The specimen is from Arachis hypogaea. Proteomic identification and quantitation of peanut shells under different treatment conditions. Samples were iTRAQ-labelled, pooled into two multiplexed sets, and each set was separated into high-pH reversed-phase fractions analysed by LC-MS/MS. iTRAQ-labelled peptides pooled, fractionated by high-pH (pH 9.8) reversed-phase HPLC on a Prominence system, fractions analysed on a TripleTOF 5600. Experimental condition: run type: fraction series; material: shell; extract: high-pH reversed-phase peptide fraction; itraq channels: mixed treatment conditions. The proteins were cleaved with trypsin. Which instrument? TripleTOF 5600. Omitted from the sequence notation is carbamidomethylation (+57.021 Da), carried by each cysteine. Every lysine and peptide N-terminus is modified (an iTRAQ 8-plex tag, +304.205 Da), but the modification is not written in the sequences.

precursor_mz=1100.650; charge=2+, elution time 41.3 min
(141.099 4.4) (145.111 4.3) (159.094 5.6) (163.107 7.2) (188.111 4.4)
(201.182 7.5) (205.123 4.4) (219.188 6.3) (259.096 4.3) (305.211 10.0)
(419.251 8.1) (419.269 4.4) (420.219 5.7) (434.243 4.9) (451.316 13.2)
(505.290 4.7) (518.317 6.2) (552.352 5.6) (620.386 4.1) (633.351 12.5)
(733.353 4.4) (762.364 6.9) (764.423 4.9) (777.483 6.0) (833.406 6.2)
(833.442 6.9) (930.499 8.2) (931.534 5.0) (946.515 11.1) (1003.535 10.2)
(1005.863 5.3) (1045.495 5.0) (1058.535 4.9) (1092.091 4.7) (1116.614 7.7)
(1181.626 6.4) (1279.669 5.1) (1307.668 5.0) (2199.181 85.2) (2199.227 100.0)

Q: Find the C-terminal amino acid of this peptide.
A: Lysine [K].

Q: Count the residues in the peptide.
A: A total of 14 residues.

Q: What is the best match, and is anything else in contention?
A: NVDEALGIYQQLTK, probability 0.99

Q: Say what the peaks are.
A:
451.316,y1
419.251,b1
518.317,b2
633.351,b3
833.442,b5
946.515,b6
1003.535,b7
1116.614,b8
1279.669,b9
1092.091,parent-NH3++
305.211,cleaved tag

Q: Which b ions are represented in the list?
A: b1, b2, b3, b5, b6, b7, b8 and b9.

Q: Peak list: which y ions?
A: y1.